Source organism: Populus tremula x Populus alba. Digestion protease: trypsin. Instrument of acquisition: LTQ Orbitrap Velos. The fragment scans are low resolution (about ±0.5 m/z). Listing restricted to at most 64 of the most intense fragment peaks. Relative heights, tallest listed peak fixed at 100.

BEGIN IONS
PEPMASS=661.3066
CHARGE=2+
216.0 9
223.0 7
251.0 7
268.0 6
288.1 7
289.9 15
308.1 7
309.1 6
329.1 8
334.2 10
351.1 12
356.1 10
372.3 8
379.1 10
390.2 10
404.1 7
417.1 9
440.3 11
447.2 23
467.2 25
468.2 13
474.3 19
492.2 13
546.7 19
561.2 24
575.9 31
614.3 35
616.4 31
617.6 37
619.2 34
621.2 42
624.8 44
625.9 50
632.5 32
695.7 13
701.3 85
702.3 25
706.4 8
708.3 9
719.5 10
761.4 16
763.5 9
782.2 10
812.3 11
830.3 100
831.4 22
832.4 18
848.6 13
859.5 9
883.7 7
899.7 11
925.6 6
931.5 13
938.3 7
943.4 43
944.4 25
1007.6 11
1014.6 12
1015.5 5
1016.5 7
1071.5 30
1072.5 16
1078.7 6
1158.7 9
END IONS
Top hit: YSGALESFYER 99%
Calculated monoisotopic mass: 1320.5986 Da; Mass error: +0.0 ppm; Bond coverage: 7 of 10; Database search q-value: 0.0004
Fragment ions:
| m/z | ion |
|---|---|
| 467.2 | y(3) |
| 614.3 | y(4) |
| 701.3 | y(5) |
| 830.3 | y(6) |
| 943.4 | y(7) |
| 1014.6 | y(8) |
| 1071.5 | y(9) |
| 251.0 | b(2) |
| 308.1 | b(3) |
| 379.1 | b(4) |
| 492.2 | b(5) |
| 621.2 | b(6) |
| 708.3 | b(7) |
| 812.3 | y(6)-H2O |
| 474.3 | b(5)-H2O |
| 223.0 | a(2) |
| 351.1 | a(4) or y(5)++ |
| 702.3 | y(5) M+1 |
| 831.4 | y(6) M+1 |
| 944.4 | y(7) M+1 |
| 1015.5 | y(8) M+1 |
| 1072.5 | y(9) M+1 |